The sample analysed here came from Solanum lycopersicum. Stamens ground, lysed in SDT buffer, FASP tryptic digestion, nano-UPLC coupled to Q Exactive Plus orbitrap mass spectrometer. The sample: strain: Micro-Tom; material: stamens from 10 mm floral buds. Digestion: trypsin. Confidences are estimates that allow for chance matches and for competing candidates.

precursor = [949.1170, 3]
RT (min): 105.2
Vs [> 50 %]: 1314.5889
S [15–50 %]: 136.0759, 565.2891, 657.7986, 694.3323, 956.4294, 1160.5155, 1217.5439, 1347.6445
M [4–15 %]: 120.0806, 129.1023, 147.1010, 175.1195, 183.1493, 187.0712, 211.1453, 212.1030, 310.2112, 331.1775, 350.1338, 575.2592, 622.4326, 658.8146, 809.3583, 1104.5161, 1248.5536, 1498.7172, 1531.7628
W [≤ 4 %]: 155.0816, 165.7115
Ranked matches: {"DAYENSETKPLVLAPGGFFDEGWFR": "high, 99%"}
Molecular formula: C132H185N31O40; Monoisotopic mass: 2844.3395 Da; Mass error: -3.6 ppm; Intensity explained: 87%; Backbone bonds with an ion: 11 of 24; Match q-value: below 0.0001; Neutral mass: 2844.329 Da; Residues whose order the peaks leave open: D1-A2, E4-V12, L13-A14, G17-F18, G22-F24
Explained peaks: 175.1195 = y1, 565.2891 = y4, 694.3323 = y5, 809.3583 = y6, 956.4294 = y7, 1160.5155 = y9, 1217.5439 = y10, 1314.5889 = y11, 657.7986 = y11²⁺, 1498.7172 = y13, 187.0712 = b2, 350.1338 = b3, 1347.6445 = b12, 1531.7628 = b14, 155.0816 = int(PG), 183.1493 = int(PL-CO), 211.1453 = int(PL), 212.1030 = int(PGG), 310.2112 = int(PLV), 120.0806 = Imm-F, 136.0759 = Imm-Y